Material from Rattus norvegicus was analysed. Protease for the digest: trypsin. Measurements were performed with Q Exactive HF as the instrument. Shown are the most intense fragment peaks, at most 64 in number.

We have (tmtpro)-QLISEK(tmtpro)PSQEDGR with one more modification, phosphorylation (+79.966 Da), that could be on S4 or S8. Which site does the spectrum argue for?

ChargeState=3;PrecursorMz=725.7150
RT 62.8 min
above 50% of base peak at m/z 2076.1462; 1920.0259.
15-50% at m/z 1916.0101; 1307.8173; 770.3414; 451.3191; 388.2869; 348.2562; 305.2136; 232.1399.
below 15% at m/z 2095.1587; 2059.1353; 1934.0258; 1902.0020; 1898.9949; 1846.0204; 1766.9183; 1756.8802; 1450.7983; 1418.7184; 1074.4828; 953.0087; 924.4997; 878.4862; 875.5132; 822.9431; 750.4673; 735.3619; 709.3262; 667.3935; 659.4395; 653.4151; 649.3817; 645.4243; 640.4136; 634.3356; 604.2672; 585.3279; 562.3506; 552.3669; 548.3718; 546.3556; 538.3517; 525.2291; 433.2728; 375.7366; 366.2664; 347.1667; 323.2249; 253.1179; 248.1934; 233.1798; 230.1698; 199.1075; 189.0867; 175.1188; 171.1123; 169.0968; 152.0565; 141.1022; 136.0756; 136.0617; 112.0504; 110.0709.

Take b5 at 875.5132 and b6 at 1307.8173: this evidence fits S8 and not S4. The site of modification is S8; the peptide is (tmtpro)-QLISEK(tmtpro)PS(ph)QEDGR.

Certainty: near certain
Annotated peaks: 175.12 y1; 232.14 y2; 305.21 intact tag; 347.17 y3; 433.27 b1; 546.36 b2; 604.27 y5; 659.44 b3; 770.34 y7-H3PO4; 822.94 y12-H3PO4++; 875.51 b5; 1307.82 b6; 1418.72 y10-H3PO4; 1846.02 b11-H3PO4